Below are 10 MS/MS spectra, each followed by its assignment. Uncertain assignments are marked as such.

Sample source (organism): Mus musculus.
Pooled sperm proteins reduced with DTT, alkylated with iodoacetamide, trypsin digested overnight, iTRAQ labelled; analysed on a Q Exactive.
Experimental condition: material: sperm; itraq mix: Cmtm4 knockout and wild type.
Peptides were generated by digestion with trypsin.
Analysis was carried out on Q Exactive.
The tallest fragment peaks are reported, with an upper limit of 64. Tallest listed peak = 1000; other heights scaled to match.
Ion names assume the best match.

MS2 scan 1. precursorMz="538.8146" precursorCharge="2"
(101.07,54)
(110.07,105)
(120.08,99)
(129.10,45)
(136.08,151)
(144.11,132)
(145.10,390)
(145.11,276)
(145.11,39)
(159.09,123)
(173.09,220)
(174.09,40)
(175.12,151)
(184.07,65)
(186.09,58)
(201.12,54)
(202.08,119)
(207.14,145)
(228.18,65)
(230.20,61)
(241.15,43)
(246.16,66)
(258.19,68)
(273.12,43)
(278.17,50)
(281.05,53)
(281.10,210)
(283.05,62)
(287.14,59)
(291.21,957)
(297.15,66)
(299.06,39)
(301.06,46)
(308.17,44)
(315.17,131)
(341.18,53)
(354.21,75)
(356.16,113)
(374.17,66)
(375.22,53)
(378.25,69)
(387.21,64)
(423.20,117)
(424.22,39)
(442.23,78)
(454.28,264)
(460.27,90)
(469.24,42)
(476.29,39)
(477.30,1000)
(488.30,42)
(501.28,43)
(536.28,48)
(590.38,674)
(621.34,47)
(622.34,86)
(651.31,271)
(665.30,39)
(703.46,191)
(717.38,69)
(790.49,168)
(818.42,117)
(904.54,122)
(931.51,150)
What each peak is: 291.21 = y1 | 477.30 = y2 | 590.38 = y3 | 703.46 = y4 | 790.49 = y5 | 904.54 = y6 | 173.09 = b2 | 287.14 = b3 | 374.17 = b4 | 460.27 = y2-NH3 | 356.16 = b4-H2O | 469.24 = b5-H2O | 145.10 = a2 | 174.09 = int. NS-CO | 184.07 = int. NS-H2O | 186.09 = int. AN | 201.12 = int. SL | 202.08 = int. NS | 273.12 = int. ANS | 297.15 = int. NSL-H2O | 315.17 = int. NSL | 159.09 = immonium W | 145.11 = whole tag
Peptide candidates: {"TANSLLWK[+144.1021]": "99%"}
Chemical formula: C47[13C]3H81N12[15N]O13
Monoisotopic mass: 1075.6148 Da
Share of listed intensity explained: 59%
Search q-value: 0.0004
Protein's organism: Mus musculus

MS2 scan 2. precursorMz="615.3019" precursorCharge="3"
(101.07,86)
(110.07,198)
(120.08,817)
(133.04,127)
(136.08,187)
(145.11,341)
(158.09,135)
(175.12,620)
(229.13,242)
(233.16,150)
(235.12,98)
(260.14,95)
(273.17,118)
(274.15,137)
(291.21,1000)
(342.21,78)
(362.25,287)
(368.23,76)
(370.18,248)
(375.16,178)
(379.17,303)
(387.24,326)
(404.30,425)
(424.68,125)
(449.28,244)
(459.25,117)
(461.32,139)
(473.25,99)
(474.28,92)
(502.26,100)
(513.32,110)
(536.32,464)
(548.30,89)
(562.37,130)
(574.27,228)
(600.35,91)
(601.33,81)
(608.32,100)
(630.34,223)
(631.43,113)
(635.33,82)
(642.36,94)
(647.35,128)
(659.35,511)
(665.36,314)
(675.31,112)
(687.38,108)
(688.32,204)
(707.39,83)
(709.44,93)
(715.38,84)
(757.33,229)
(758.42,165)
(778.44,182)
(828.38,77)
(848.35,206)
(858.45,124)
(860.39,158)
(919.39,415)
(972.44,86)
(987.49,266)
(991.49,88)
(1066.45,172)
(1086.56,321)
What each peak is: 291.21 = y1 | 362.25 = y2 | 449.28 = y3 | 536.32 = y4 | 665.36 = y5 | 778.44 = y6 | 273.17 = b1 | 459.25 = b2 | 574.27 = b3 | 688.32 = b4 | 848.35 = b5 | 919.39 = b6 | 1066.45 = b7 | 647.35 = y5-H2O | 101.07 = immonium Q | 120.08 = immonium F | 133.04 = immonium C(cam) | 145.11 = whole tag
Peptide candidates: {"[+144.1021]-QWN[+0.9840]NC[+57.0215]AFLESSAK[+144.1021]": "95%"}
Chemical formula: C75[13C]6H122N20[15N]2O25S
Monoisotopic mass: 1842.8814 Da
Share of listed intensity explained: 42%
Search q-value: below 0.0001
Protein's organism: Mus musculus

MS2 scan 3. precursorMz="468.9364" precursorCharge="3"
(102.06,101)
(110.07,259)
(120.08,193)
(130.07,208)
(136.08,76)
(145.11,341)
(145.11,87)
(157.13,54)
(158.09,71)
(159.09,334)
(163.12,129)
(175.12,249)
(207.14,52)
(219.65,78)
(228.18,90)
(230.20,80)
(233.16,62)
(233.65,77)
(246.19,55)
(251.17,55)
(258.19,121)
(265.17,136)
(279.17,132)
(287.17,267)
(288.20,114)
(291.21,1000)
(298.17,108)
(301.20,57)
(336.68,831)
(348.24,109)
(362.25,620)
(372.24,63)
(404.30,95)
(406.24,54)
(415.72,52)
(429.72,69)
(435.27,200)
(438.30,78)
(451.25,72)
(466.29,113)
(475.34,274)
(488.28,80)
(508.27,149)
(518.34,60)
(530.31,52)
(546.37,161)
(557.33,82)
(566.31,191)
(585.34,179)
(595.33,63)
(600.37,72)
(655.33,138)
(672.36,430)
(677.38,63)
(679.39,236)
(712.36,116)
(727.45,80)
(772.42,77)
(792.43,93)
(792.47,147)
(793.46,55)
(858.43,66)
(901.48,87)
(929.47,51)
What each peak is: 291.21 = y1 | 362.25 = y2 | 475.34 = y3 | 546.37 = y4 | 557.33 = b4 | 279.17 = b4++ | 672.36 = b5 | 336.68 = b5++ | 858.43 = b6 | 429.72 = b6++ | 929.47 = b7 | 655.33 = b5-NH3 | 901.48 = a7 | 159.09 = immonium W | 145.11 = whole tag
Peptide candidates: {"[+144.1021]-RGAQDWALAK[+144.1021] with an M+1 precursor": "99%"}
Chemical formula: C57[13C]6H102N18[15N]2O16
Monoisotopic mass: 1402.7925 Da
Share of listed intensity explained: 46%
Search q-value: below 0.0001
Protein's organism: Mus musculus

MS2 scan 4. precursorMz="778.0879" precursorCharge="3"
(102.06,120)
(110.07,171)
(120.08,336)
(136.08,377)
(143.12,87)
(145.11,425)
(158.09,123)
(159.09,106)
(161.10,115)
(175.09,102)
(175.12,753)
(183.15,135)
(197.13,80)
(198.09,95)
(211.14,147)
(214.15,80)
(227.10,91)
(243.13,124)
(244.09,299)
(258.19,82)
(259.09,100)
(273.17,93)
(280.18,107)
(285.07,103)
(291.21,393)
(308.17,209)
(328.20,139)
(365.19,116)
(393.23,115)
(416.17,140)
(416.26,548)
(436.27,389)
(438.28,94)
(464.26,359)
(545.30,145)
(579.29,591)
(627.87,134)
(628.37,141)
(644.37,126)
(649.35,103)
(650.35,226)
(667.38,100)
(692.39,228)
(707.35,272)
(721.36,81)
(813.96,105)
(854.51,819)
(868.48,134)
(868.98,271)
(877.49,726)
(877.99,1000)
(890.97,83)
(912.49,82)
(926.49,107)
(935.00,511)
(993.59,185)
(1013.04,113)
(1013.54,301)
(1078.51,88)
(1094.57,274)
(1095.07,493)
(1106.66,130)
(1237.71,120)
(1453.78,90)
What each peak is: 175.12 = y1 | 416.26 = y4 | 545.30 = y5 | 644.37 = y6 | 854.51 = y8 | 627.87 = y11++ | 692.39 = y12++ | 877.49 = y15++ | 935.00 = y16++ | 1013.04 = y18++ | 308.17 = b1 | 365.19 = b2 | 464.26 = b3 | 579.29 = b4 | 707.35 = b5 | 1078.51 = b8 | 158.09 = y1-NH3 | 328.20 = y3-NH3 | 993.59 = y9-NH3 | 1106.66 = y10-NH3 | 1237.71 = y11-NH3 | 868.48 = y15-H2O++ | 868.98 = y15-NH3++ | 926.49 = y16-NH3++ | 280.18 = a1 | 436.27 = a3 | 183.15 = int. PL-CO | 211.14 = int. PL | 243.13 = int. LE | 244.09 = int. N[+0.9840]Q | 259.09 = int. EE | 102.06 = immonium E | 136.08 = immonium Y | 145.11 = whole tag | 628.37 = y11++ iso1 | 877.99 = y15++ iso1
Peptide candidates: {"[+144.1021]-YGVN[+0.9840]QLEEMLRPLVEAGLR": "99%"}
Chemical formula: C100[13C]3H170N27[15N]O31S
Monoisotopic mass: 2331.2379 Da
Share of listed intensity explained: 71%
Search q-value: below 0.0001
Protein's organism: Mus musculus

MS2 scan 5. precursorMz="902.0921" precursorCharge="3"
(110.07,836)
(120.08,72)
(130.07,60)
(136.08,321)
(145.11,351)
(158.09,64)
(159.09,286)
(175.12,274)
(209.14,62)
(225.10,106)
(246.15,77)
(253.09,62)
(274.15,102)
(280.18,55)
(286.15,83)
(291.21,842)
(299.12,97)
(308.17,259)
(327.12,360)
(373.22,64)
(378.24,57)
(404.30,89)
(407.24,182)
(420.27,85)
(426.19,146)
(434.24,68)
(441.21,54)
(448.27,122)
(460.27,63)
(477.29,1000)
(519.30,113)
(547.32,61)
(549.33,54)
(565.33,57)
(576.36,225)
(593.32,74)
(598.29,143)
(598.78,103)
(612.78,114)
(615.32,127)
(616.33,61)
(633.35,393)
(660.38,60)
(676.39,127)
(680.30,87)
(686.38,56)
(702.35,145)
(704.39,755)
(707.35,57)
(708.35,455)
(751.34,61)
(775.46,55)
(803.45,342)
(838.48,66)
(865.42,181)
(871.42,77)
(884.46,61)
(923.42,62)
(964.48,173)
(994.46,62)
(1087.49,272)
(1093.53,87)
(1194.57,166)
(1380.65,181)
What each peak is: 175.12 = y1 | 615.32 = y5 | 702.35 = y6 | 865.42 = y7 | 964.48 = y8 | 1093.53 = y9 | 1194.57 = y10 | 1380.65 = y11 | 308.17 = b1 | 407.24 = b2 | 593.32 = b3 | 708.35 = b4 | 871.42 = b5 | 1087.49 = b7 | 612.78 = b8++ | 158.09 = y1-NH3 | 286.15 = y2-NH3 | 598.29 = y5-NH3 | 280.18 = a1 | 565.33 = a3 | 225.10 = int. DH-CO | 253.09 = int. DH | 441.21 = int. PSQQ | 110.07 = immonium H | 136.08 = immonium Y | 159.09 = immonium W | 145.11 = whole tag
Peptide candidates: {"[+144.1021]-YVWDYTDHVWTEVYSPSQQR with an M+1 precursor": "99%"}
Chemical formula: C122[13C]3H171N30[15N]O37
Monoisotopic mass: 2702.2523 Da
Share of listed intensity explained: 45%
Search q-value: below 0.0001
Protein's organism: Mus musculus

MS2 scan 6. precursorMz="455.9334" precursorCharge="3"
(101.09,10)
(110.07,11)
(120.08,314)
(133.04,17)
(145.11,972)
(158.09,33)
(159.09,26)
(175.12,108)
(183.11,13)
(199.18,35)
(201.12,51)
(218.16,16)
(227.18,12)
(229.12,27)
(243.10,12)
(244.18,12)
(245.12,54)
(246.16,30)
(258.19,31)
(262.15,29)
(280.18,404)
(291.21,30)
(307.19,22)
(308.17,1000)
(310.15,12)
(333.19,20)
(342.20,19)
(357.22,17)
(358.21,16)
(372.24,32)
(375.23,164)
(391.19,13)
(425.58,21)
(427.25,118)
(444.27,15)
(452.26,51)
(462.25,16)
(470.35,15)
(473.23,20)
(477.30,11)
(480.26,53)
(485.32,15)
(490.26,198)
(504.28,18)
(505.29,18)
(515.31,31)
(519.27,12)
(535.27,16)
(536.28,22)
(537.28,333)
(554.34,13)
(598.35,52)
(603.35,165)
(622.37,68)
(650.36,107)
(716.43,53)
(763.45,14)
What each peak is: 175.12 = y1 | 262.15 = y2 | 375.23 = y3 | 490.26 = y4 | 603.35 = y5 | 716.43 = y6 | 246.16 = b1 | 333.19 = b2 | 480.26 = b3 | 537.28 = b4 | 650.36 = b5 | 763.45 = b6 | 158.09 = y1-NH3 | 245.12 = y2-NH3 | 357.22 = y3-H2O | 358.21 = y3-NH3 | 473.23 = y4-NH3 | 462.25 = b3-H2O | 519.27 = b4-H2O | 218.16 = a1 | 452.26 = a3 | 622.37 = a5 | 342.20 = int. LLD | 120.08 = immonium F | 145.11 = whole tag
Peptide candidates: {"[+144.1021]-TSFGILLDLSR": "99%"}
Chemical formula: C59[13C]3H104N15[15N]O18
Monoisotopic mass: 1364.7786 Da
Share of listed intensity explained: 57%
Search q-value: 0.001
Protein's organism: Mus musculus

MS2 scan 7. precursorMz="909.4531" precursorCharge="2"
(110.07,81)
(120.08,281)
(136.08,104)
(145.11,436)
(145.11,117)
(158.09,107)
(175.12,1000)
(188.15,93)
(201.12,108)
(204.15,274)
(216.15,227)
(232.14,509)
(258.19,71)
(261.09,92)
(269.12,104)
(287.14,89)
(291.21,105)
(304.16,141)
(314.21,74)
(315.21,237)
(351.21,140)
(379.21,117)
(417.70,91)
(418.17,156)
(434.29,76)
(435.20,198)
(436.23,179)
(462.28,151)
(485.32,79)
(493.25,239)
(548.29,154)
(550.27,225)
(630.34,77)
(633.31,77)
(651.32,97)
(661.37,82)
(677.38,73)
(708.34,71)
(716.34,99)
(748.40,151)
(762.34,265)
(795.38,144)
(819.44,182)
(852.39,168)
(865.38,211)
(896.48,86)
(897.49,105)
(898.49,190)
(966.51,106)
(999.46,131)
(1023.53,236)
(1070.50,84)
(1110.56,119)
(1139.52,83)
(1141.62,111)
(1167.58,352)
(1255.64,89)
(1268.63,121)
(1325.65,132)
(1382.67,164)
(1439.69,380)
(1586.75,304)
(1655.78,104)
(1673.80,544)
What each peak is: 175.12 = y1 | 304.16 = y2 | 435.20 = y3 | 548.29 = y4 | 661.37 = y5 | 748.40 = y6 | 819.44 = y7 | 966.51 = y8 | 1023.53 = y9 | 1110.56 = y10 | 1167.58 = y11 | 1268.63 = y12 | 1325.65 = y13 | 1382.67 = y14 | 1439.69 = y15 | 1586.75 = y16 | 232.14 = b1 | 379.21 = b2 | 436.23 = b3 | 493.25 = b4 | 550.27 = b5 | 651.32 = b6 | 708.34 = b7 | 795.38 = b8 | 852.39 = b9 | 999.46 = b10 | 1070.50 = b11 | 158.09 = y1-NH3 | 287.14 = y2-NH3 | 418.17 = y3-NH3 | 633.31 = b6-H2O | 1139.52 = b12-H2O | 204.15 = a1 | 351.21 = a2 | 201.12 = int. SL | 261.09 = int. ME | 314.21 = int. SLL | 120.08 = immonium F | 145.11 = whole tag
Peptide candidates: {"[+144.1021]-SFGGGTGSGFASLLMER": "99%"}
Chemical formula: C76[13C]3H124N21[15N]O25S
Monoisotopic mass: 1816.8900 Da
Share of listed intensity explained: 69%
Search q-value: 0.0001
Protein's organism: Mus musculus

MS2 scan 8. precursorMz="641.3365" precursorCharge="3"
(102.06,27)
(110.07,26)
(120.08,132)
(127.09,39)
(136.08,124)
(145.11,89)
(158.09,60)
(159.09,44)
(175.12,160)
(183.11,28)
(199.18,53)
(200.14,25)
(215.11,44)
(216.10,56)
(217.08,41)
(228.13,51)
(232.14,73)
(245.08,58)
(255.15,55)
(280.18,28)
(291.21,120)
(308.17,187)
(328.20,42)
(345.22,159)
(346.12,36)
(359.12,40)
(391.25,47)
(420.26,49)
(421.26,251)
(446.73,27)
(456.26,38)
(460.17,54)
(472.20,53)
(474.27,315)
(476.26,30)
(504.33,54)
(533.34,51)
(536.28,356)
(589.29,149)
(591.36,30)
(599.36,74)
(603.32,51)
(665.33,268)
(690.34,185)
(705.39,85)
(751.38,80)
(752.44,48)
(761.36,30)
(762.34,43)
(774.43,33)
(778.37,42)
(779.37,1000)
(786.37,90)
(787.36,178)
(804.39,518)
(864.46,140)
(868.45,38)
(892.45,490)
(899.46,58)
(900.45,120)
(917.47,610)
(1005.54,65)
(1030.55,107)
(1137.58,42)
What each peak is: 175.12 = y1 | 232.14 = y2 | 345.22 = y3 | 474.27 = y4 | 589.29 = y5 | 690.34 = y6 | 804.39 = y7 | 917.47 = y8 | 1030.55 = y9 | 751.38 = y13++ | 308.17 = b1 | 421.26 = b2 | 536.28 = b3 | 665.33 = b4 | 779.37 = b5 | 892.45 = b6 | 1005.54 = b7 | 158.09 = y1-NH3 | 215.11 = y2-NH3 | 328.20 = y3-NH3 | 456.26 = y4-H2O | 786.37 = y7-H2O | 787.36 = y7-NH3 | 899.46 = y8-H2O | 900.45 = y8-NH3 | 761.36 = b5-H2O | 762.34 = b5-NH3 | 280.18 = a1 | 864.46 = a6 | 200.14 = int. NL-CO | 216.10 = int. NT | 217.08 = int. TD | 228.13 = int. NL | 245.08 = int. N[+0.9840]E | 346.12 = int. TDE | 359.12 = int. N[+0.9840]EN | 460.17 = int. NTDE | 472.20 = int. IN[+0.9840]EN | 102.06 = immonium E | 136.08 = immonium Y | 145.11 = whole tag
Peptide candidates: {"[+144.1021]-YIN[+0.9840]ENLIINTDELGR": "99%"}
Chemical formula: C81[13C]3H136N21[15N]O29
Monoisotopic mass: 1920.9915 Da
Share of listed intensity explained: 84%
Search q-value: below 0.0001
Protein's organism: Mus musculus

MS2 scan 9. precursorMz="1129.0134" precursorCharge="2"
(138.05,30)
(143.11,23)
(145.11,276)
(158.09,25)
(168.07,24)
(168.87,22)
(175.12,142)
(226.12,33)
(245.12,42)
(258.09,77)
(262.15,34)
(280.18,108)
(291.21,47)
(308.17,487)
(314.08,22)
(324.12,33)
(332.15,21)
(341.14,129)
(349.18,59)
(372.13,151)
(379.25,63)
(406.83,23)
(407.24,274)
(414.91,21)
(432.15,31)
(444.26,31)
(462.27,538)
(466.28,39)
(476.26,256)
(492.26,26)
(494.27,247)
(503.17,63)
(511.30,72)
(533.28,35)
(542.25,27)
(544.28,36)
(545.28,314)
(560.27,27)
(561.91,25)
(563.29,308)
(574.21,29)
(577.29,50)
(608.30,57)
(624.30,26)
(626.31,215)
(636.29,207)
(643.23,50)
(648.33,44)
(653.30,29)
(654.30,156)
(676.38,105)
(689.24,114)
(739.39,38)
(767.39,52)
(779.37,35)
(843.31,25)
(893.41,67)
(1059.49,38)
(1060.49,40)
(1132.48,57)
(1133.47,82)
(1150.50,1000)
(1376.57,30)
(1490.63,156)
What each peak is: 175.12 = y1 | 262.15 = y2 | 349.18 = y3 | 462.27 = y4 | 577.29 = y5 | 648.33 = y6 | 779.37 = y7 | 893.41 = y8 | 1150.50 = y10 | 1490.63 = y13 | 308.17 = b1 | 407.24 = b2 | 494.27 = b3 | 654.30 = b4 | 767.39 = b5 | 158.09 = y1-NH3 | 245.12 = y2-NH3 | 332.15 = y3-NH3 | 444.26 = y4-H2O | 560.27 = y5-NH3 | 1132.48 = y10-H2O | 1133.47 = y10-NH3 | 1376.57 = y12-NH3 | 476.26 = b3-H2O | 636.29 = b4-H2O | 280.18 = a1 | 379.25 = a2 | 466.28 = a3 | 626.31 = a4 | 739.39 = a5 | 226.12 = int. PQ | 258.09 = int. PC[+57.0215] | 341.14 = int. PQD | 372.13 = int. PC[+57.0215]N | 432.15 = int. NMAD | 503.17 = int. PC[+57.0215]NM | 574.21 = int. PC[+57.0215]NMA | 689.24 = int. PC[+57.0215]NMAD | 145.11 = whole tag
Peptide candidates: {"[+144.1021]-YVSC[+57.0215]IPQDPC[+57.0215]NMADLSSR": "99%"}
Chemical formula: C90[13C]3H149N26[15N]O32S3
Monoisotopic mass: 2256.0095 Da
Share of listed intensity explained: 79%
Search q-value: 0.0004
Protein's organism: Mus musculus

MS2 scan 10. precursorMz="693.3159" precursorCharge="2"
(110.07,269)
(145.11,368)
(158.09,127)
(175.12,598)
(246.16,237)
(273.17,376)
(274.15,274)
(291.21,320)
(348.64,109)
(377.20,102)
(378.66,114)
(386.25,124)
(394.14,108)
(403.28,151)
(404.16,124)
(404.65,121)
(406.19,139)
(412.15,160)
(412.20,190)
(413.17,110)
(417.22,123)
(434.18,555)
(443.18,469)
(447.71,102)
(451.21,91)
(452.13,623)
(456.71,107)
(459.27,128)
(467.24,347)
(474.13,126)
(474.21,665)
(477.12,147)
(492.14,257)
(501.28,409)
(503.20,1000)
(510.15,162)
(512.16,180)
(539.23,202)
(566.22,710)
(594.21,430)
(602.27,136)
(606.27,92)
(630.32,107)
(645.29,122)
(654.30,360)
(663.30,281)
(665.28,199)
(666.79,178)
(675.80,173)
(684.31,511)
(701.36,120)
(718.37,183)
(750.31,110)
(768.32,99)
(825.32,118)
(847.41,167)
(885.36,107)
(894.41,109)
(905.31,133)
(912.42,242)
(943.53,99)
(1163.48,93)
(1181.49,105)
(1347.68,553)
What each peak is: no ion series assigned
Peptide candidates: no confident match